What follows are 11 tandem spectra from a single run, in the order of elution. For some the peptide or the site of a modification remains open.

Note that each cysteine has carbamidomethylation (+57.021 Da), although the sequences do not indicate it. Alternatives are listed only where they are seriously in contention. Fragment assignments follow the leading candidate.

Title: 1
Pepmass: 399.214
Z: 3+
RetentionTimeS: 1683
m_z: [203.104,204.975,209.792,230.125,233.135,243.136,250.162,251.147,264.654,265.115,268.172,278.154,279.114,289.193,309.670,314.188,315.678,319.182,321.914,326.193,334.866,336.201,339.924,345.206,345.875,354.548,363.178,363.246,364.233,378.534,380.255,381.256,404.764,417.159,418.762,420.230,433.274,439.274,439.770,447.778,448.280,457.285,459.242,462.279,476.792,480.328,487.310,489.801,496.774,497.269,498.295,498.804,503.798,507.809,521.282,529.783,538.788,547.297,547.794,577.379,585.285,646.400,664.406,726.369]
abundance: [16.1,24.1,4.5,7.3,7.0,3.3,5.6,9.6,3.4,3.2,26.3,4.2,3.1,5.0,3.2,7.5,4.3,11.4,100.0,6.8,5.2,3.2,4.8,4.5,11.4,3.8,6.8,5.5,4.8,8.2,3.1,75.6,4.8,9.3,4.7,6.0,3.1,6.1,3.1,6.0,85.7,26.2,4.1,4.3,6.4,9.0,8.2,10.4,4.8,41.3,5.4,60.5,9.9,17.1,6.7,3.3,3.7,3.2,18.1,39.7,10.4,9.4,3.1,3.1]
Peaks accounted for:
* 268.172 = y2 +SR[Label:13C(6)]
* 381.256 = y3 +L
* 480.328 = y4 +V
* 577.379 = y5 +P
* 289.193 = y5++
* 497.269 = y8++ +SR[Label:13C(6)]S[Phospho]
* 547.794 = y9++ +T
* 203.104 = b2 +TT
* 250.162 = y2-H2O
* 251.147 = y2-NH3
* 363.246 = y3-H2O
* 364.233 = y3-NH3
* 646.400 = y6-H3PO4
* 726.369 = y6-H2O
* 404.764 = y7-H3PO4++
* 448.280 = y8-H3PO4++
* 498.804 = y9-H3PO4++
* 538.788 = y9-H2O++
* 521.282 = b5-H3PO4
* 309.670 = b6-H3PO4++
* 417.159 = int SR[Label:13C(6)]S[Phospho]
Peptide matches:
#1 TTSR[Label:13C(6)]S[Phospho]PVLSR[Label:13C(6)] - 0.98
Formula: C33[13C]12H83N16O19P
Observed mass: 1194.620 Da

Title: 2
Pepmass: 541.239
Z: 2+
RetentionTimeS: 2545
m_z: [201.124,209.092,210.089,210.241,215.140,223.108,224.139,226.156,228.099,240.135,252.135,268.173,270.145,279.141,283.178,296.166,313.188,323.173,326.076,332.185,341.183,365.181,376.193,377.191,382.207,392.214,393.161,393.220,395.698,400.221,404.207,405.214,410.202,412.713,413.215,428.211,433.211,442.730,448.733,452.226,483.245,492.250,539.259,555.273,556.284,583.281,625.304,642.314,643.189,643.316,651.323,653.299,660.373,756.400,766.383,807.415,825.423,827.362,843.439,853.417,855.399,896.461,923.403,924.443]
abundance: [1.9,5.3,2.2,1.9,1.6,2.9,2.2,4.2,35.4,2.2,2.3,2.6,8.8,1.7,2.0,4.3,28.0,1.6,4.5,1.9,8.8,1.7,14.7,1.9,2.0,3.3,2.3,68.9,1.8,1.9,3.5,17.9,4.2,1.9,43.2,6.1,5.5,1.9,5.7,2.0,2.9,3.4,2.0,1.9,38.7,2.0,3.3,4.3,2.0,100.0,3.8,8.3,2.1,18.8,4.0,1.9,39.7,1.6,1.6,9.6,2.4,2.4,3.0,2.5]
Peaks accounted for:
* 296.166 = y2 +DR[Label:13C(6)]
* 393.220 = y3 +P
* 556.284 = y4 +Y
* 643.316 = y5 +S
* 756.400 = y6 +L
* 923.403 = y7 +S[Phospho]
* 326.076 = b3 +SAS[Phospho]
* 279.141 = y2-NH3
* 376.193 = y3-NH3
* 539.259 = y4-NH3
* 625.304 = y5-H2O
* 825.423 = y7-H3PO4
* 413.215 = y7-H3PO4++
* 896.461 = y8-H3PO4
* 448.733 = y8-H3PO4++
* 228.099 = b3-H3PO4
* 341.183 = b4-H3PO4
* 428.211 = b5-H3PO4
* 492.250 = p-H3PO4++
* 201.124 = int LS
Peptide matches:
#1 SAS[Phospho]LSYPDR[Label:13C(6)] - 0.99
Formula: C36[13C]6H67N12O19P
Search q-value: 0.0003
Observed mass: 1080.463 Da

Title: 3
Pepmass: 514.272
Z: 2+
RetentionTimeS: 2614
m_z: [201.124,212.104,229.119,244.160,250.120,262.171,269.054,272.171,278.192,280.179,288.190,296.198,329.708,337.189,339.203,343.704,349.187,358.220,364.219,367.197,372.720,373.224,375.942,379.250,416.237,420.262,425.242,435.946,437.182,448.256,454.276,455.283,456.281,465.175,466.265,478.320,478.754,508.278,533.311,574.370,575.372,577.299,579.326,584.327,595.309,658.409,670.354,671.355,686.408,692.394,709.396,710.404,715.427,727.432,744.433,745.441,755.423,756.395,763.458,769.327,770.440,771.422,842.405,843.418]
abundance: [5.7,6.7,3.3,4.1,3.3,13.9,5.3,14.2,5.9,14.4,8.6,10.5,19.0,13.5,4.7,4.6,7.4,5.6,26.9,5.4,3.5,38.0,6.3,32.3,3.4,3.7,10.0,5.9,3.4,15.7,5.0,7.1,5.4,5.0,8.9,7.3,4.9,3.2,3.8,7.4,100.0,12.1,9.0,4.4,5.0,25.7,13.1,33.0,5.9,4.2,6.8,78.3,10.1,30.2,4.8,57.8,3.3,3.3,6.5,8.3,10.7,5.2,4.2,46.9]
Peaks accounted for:
* 280.179 = y2 +EK[Label:2H(4)]
* 379.250 = y3 +V
* 478.320 = y4 +V
* 575.372 = y5 +P
* 288.190 = y5++
* 843.418 = y7 +ST[Phospho]
* 478.754 = y8++ +L
* 262.171 = y2-H2O
* 658.409 = y6-H3PO4
* 329.708 = y6-H3PO4++
* 745.441 = y7-H3PO4
* 373.224 = y7-H3PO4++
* 201.124 = int LS
* 229.119 = int VE
* 269.054 = int ST[Phospho]
* 296.198 = int PVV
* 425.242 = int PVVE
* 465.175 = int ST[Phospho]PV
Peptide matches:
#1 ALST[Phospho]PVVEK[Label:2H(4)] - 0.99
Formula: C42H71[2H]4N10O17P
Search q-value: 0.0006
Observed mass: 1026.529 Da

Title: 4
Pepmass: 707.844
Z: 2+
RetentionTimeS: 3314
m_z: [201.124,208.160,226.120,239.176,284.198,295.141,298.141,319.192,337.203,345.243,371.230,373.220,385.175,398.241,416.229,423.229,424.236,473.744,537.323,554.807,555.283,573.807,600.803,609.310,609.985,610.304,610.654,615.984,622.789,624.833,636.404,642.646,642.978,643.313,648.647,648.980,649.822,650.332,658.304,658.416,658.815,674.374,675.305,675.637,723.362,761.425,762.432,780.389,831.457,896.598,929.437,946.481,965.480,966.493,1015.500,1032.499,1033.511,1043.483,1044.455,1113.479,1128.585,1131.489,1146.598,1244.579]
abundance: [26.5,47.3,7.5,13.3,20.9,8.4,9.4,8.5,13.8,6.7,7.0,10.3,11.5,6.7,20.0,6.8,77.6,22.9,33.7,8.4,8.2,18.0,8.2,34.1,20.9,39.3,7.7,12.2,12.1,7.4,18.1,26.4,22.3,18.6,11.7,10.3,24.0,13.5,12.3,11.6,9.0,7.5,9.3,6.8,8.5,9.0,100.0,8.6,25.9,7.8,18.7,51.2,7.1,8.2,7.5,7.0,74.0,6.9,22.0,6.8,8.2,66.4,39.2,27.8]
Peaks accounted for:
* 208.160 = y2 +GK[Label:2H(4)]
* 337.203 = y3 +E
* 424.236 = y4 +S
* 537.323 = y5 +L
* 762.432 = y7 +PQ
* 929.437 = y8 +S[Phospho]
* 1044.455 = y9 +D
* 1131.489 = y10 +S
* 1244.579 = y11 +L
* 622.789 = y11++
* 284.198 = b3 +AVL
* 371.230 = b4 +S
* 319.192 = y3-H2O
* 831.457 = y8-H3PO4
* 416.229 = y8-H3PO4++
* 946.481 = y9-H3PO4
* 473.744 = y9-H3PO4++
* 1033.511 = y10-H3PO4
* 1113.479 = y10-H2O
* 1146.598 = y11-H3PO4
* 573.807 = y11-H3PO4++
* 555.283 = b6-H3PO4
* 780.389 = b8-H3PO4
* 201.124 = int LS
* 226.120 = int PQ
Peptide matches:
#1 AVLSDS[Phospho]PQLSEGK[Label:2H(4)] - 0.99
Formula: C56H92[2H]4N15O25P
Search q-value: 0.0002
Observed mass: 1413.673 Da

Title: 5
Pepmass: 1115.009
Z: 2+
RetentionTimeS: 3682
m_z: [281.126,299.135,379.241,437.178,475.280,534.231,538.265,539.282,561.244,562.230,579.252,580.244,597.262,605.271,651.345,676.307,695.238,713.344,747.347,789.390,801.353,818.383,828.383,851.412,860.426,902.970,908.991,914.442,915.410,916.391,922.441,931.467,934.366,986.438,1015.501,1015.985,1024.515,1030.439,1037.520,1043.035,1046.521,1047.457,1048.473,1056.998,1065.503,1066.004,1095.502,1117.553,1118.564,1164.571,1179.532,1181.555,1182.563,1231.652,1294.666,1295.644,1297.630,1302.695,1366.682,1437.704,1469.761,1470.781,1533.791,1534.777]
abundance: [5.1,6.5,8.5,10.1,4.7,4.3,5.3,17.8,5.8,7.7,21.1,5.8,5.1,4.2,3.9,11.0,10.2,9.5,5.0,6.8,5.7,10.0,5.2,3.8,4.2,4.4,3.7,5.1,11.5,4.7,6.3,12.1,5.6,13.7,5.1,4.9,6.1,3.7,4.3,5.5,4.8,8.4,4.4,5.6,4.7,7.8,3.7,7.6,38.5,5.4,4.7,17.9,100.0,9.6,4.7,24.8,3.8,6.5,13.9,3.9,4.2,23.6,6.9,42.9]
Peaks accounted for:
* 539.282 = y5
* 713.344 = y7 +SS
* 828.383 = y8 +D
* 915.410 = y9 +S
* 986.438 = y10 +A
* 1182.563 = y12 +PV
* 1295.644 = y13 +L
* 1366.682 = y14 +A
* 1437.704 = y15 +A
* 1534.777 = y16 +P
* 695.238 = b7
* 934.366 = b10 +PAA
* 1047.457 = b11 +L
* 475.280 = y5-CH4SO
* 922.441 = y10-CH4SO
* 1118.564 = y12-CH4SO
* 1231.652 = y13-CH4SO
* 1470.781 = y16-CH4SO
* 299.135 = b4-H3PO4
* 597.262 = b7-H3PO4
* 1030.439 = b11-NH3
* 1046.521 = b12-H3PO4
* 1066.004 = p-H3PO4++
* 538.265 = int PSNPAA
Peptide matches:
#1 AASS[Phospho]PSNPAALPVASDSSPM[Oxidation]GSK[Label:2H(4)] - 0.80
#2 AAS[Phospho]SPSNPAALPVASDSSPM[Oxidation]GSK[Label:2H(4)] - 0.15
Localization is not certain.
Observed mass: 2228.003 Da

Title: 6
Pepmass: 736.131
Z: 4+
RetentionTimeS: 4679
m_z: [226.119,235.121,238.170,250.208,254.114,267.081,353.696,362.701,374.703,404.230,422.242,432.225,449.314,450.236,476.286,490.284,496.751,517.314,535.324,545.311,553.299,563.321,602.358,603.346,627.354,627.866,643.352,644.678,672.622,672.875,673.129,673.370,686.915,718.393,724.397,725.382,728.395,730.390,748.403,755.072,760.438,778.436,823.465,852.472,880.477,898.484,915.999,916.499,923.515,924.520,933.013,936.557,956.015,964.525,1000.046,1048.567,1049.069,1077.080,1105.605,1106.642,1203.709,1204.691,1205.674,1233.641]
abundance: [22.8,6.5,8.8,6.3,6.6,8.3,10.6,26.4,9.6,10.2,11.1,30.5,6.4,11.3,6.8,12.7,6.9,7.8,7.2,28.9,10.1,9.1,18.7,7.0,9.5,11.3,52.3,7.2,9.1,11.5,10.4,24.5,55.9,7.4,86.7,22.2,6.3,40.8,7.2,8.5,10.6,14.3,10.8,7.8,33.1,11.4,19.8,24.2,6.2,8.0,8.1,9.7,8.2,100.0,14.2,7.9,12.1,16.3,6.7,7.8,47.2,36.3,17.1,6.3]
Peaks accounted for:
* 490.284 = y4
* 724.397 = y6 +PH
* 362.701 = y6++
* 823.465 = y7 +V
* 936.557 = y8 +L
* 1203.709 = y11 +PGL
* 602.358 = y11++
* 778.436 = y14++ +SQH
* 880.477 = y16++ +GF
* 915.999 = y17++ +A
* 964.525 = y18++ +P
* 643.352 = y18+++
* 1000.046 = y19++ +A
* 1048.567 = y20++ +P
* 1077.080 = y21++ +G
* 718.393 = y21+++
* 672.622 = y26++++
* 353.696 = y6-H2O++
* 956.015 = y18-NH3++
* 254.114 = b3-H3PO4
* 450.236 = b5-H3PO4
* 563.321 = b6-H3PO4
* 748.403 = b8-H3PO4
* 916.499 = b10-H3PO4
* 226.119 = int GPA
* 235.121 = int HP
* 535.324 = int PPVLQ
* 672.875 = y26++++ isotope
* 673.129 = y26++++ 2nd isotope
* 1049.069 = y20++ isotope
Peptide matches:
#1 SS[Phospho]PPVLQGPAPAGFSQHPGLLVPHTHAR[Label:13C(6)] - 0.80
#2 S[Phospho]SPPVLQGPAPAGFSQHPGLLVPHTHAR[Label:13C(6)] - 0.20
Localization is not certain.
Observed mass: 2940.495 Da

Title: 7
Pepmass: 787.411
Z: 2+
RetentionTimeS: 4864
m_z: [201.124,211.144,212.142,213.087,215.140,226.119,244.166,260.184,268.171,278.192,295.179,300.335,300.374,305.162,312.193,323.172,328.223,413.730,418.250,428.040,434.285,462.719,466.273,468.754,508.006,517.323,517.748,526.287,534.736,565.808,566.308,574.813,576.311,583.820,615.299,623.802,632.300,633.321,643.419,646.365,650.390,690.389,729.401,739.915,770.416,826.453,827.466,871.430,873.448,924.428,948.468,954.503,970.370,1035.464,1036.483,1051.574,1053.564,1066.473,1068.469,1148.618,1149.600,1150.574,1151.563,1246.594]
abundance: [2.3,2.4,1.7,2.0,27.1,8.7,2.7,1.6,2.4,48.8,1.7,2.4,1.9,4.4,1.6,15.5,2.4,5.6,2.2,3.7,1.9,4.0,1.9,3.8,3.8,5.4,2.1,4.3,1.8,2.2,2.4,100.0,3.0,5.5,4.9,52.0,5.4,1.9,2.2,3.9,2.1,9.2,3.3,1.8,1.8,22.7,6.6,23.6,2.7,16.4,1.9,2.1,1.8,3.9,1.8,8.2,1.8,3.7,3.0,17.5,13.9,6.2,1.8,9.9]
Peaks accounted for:
* 278.192 = y2 +PR[Label:13C(6)]
* 615.299 = y5 +VAS[Phospho]
* 924.428 = y8 +PPD
* 462.719 = y8++
* 1246.594 = y11 +PPQ
* 623.802 = y11++
* 215.140 = b2 +TL
* 328.223 = b3 +I
* 650.390 = b6 +PPQ
* 260.184 = y2-H2O
* 418.250 = y4-H3PO4
* 517.323 = y5-H3PO4
* 729.401 = y7-H3PO4
* 826.453 = y8-H3PO4
* 413.730 = y8-H3PO4++
* 954.503 = y9-H3PO4
* 1035.464 = y9-NH3
* 517.748 = y9-H2O++
* 1051.574 = y10-H3PO4
* 526.287 = y10-H3PO4++
* 1148.618 = y11-H3PO4
* 574.813 = y11-H3PO4++
* 827.466 = b8-NH3
* 211.144 = int IP
* 213.087 = int PD
* 226.119 = int PQ
* 323.172 = int PPQ
Peptide matches:
#1 TLIPPQPPDVAS[Phospho]PR[Label:13C(6)] - 0.99
Formula: C61[13C]6H111N18O23P
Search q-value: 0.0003
Observed mass: 1572.807 Da

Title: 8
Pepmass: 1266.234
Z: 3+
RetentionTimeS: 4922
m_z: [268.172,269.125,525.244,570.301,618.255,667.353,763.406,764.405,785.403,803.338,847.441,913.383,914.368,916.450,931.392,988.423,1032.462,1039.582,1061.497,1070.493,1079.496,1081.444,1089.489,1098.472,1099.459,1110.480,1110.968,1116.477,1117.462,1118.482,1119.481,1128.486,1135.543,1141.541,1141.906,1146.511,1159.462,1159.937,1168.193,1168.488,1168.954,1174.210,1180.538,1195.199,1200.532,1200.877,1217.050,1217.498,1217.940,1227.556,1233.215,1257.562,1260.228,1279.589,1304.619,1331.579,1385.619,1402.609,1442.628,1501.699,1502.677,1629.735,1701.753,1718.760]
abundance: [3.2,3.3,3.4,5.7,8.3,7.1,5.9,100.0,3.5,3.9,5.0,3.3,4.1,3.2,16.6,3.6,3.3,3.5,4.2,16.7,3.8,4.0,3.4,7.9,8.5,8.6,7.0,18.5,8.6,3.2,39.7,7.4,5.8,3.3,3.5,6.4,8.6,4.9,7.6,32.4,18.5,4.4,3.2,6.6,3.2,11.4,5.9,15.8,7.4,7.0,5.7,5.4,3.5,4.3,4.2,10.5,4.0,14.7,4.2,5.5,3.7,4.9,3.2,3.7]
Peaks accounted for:
* 570.301 = y4
* 667.353 = y5 +P
* 764.405 = y6 +P
* 1032.462 = y8 +ST[Phospho]
* 1146.511 = y9 +N
* 1331.579 = y11 +NA
* 1402.609 = y12 +A
* 1501.699 = y13 +V
* 1629.735 = y15 +GA
* 525.244 = b6
* 803.338 = b8 +YD
* 931.392 = b10 +GA
* 988.423 = b11 +G
* 1116.477 = b12 +Q
* 1442.628 = b16
* 1718.760 = b18 +YL
* 847.441 = y7-H3PO4
* 1128.486 = y9-H2O
* 1304.619 = y12-H3PO4
* 913.383 = b10-H2O
* 914.368 = b10-NH3
* 1098.472 = b12-H2O
* 1099.459 = b12-NH3
* 1701.753 = b18-NH3
* 1260.228 = p-H2O+++
* 269.125 = int PGN
* 618.255 = int PGNAYD
Peptide matches:
#1 GQPGNAYDGAGQPSAAYLSM[Oxidation]SQGAVANANST[Phospho]PPPYER[Label:13C(6)] - 0.85
#2 anything else - 0.15
Formula: C151[13C]6H237N46O60PS
Observed mass: 3795.680 Da

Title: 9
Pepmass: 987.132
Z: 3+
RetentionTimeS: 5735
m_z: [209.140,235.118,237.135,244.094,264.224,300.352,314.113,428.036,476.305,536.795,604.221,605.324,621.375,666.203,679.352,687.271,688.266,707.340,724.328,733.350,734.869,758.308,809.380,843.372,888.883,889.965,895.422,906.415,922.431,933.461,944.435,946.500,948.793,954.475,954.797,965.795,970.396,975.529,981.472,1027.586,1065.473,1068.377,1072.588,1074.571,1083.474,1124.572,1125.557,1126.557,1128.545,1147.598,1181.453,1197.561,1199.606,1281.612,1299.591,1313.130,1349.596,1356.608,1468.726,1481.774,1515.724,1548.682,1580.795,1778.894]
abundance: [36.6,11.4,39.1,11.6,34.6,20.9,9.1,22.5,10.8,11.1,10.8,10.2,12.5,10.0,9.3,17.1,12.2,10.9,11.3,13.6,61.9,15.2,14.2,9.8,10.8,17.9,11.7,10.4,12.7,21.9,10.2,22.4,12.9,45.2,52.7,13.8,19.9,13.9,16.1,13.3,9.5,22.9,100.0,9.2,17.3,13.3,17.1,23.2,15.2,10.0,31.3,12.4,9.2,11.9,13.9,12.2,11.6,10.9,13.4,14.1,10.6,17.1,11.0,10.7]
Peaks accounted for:
* 264.224 = y2 +LK[Label:2H(4)]
* 621.375 = y5 +IED
* 975.529 = y9
* 1072.588 = y10 +P
* 536.795 = y10++
* 605.324 = y11++ +H
* 1481.774 = y14 +SGQ
* 1580.795 = y15 +V
* 1778.894 = y17 +PT
* 889.965 = y17++
* 946.500 = y18++ +L
* 1147.598 = y22++
* 237.135 = b2 +HV
* 666.203 = b5 +M[Oxidation]S[Phospho]D
* 1068.377 = b9
* 1181.453 = b10 +L
* 1313.130 = y25-H3PO4++
* 970.396 = b9-H3PO4
* 1083.474 = b10-H3PO4
* 895.422 = b17-H3PO4++
* 1299.591 = b25-H3PO4++
* 209.140 = a2
* 954.475 = p-H3PO4+++
* 965.795 = p-CH4SO+++
* 235.118 = int HP
Peptide matches:
#1 HVM[Oxidation]S[Phospho]DSSLDLPTVSGQHPPAADIEDLK[Label:2H(4)] - 0.85
#2 anything else - 0.15
Formula: C122H192[2H]4N33O48PS
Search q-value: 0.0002
Observed mass: 2958.374 Da

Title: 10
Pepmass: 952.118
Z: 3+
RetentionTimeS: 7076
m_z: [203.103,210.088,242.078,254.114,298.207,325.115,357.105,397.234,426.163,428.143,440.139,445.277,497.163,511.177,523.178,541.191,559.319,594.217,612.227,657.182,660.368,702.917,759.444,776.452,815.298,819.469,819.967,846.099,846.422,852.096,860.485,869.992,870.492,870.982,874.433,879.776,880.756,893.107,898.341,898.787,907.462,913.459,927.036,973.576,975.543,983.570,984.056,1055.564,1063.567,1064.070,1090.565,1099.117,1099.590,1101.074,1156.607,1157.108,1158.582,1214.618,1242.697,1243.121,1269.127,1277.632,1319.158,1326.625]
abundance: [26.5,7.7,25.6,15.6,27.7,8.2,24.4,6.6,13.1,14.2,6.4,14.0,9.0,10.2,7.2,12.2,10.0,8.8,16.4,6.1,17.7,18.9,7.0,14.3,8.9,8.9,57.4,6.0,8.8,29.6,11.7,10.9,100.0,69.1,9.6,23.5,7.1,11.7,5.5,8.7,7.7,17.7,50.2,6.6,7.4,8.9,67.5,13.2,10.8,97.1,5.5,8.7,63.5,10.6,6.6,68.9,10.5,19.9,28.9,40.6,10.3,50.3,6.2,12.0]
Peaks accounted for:
* 298.207 = y2 +FK[Label:2H(4)]
* 445.277 = y3 +F
* 559.319 = y4 +N
* 660.368 = y5 +T
* 860.485 = y7 +TV
* 973.576 = y8 +L
* 1242.697 = y11 +PAT
* 702.917 = y12++ +R[Label:13C(6)]
* 776.452 = y13++ +F
* 819.967 = y14++ +S
* 870.492 = y15++ +T
* 927.036 = y16++ +L
* 984.056 = y17++ +N
* 1064.070 = y18++ +C
* 1099.590 = y19++ +A
* 1157.108 = y20++ +D
* 1214.618 = y21++ +D
* 1243.121 = y22++ +G
* 1326.625 = y23++ +S[Phospho]
* 203.103 = b2 +TT
* 657.182 = b6
* 975.543 = y17-NH3++
* 1055.564 = y18-NH3++
* 1277.632 = y23-H3PO4++
Peptide matches:
#1 TTS[Phospho]GDDACNLTSFR[Label:13C(6)]PATLTVTNFFK[Label:2H(4)] - 0.98
Formula: C114[13C]6H183[2H]4N32O44PS
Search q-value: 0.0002
Observed mass: 2853.332 Da

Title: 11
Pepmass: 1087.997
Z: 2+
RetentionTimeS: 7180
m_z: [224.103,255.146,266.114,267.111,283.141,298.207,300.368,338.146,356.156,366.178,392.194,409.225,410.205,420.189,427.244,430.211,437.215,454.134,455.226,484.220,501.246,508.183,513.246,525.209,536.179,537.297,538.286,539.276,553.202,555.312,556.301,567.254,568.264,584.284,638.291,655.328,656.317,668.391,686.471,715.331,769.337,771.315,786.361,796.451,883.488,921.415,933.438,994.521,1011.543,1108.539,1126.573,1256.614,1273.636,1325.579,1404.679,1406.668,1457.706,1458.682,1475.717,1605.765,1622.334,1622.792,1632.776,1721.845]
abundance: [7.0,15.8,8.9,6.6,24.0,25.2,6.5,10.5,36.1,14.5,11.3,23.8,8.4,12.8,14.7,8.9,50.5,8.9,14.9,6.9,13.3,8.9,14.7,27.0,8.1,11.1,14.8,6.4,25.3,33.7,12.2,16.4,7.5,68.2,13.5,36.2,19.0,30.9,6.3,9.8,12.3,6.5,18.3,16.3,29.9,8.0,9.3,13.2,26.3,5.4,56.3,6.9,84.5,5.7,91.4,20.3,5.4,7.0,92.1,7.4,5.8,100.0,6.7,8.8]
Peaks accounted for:
* 298.207 = y2 +FK[Label:2H(4)]
* 427.244 = y3 +E
* 555.312 = y4 +Q
* 668.391 = y5 +I
* 796.451 = y6 +Q
* 883.488 = y7 +S
* 1011.543 = y8 +Q
* 1126.573 = y9 +D
* 1273.636 = y10 +F
* 1404.679 = y11 +M
* 1475.717 = y12 +A
* 1622.792 = y13 +F
* 1721.845 = y14 +V
* 454.134 = b4
* 553.202 = b5 +V
* 771.315 = b7 +FA
* 537.297 = y4-H2O
* 538.286 = y4-NH3
* 994.521 = y8-NH3
* 1256.614 = y10-NH3
* 1457.706 = y12-H2O
* 1458.682 = y12-NH3
* 1605.765 = y13-NH3
* 356.156 = b4-H3PO4
* 455.226 = b5-H3PO4
* 536.179 = b5-NH3
* 525.209 = a5
Peptide matches:
#1 ATS[Phospho]NVFAMFDQSQIQEFK[Label:2H(4)] - 0.50
#2 AT[Phospho]SNVFAMFDQSQIQEFK[Label:2H(4)] - 0.50
Localization is not certain.
Observed mass: 2173.979 Da

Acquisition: The sample analysed here came from Homo sapiens. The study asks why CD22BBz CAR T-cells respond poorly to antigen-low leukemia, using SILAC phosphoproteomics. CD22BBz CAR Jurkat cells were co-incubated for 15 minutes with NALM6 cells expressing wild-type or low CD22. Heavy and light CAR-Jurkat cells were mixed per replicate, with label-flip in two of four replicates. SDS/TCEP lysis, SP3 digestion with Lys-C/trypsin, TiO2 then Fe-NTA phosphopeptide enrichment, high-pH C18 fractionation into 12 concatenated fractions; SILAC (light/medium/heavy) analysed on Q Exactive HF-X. Conditions of this sample: strain: Jurkat (CD22BBz CAR clone) co-incubated with NALM6; material: cells; time: 15 min co-incubation; extract: phosphopeptides (TiO2 and Fe-NTA enrichment); fraction: high pH fraction 11. Digestion enzyme: trypsin. Instrument and fragmentation method: Q Exactive HF-X, HCD.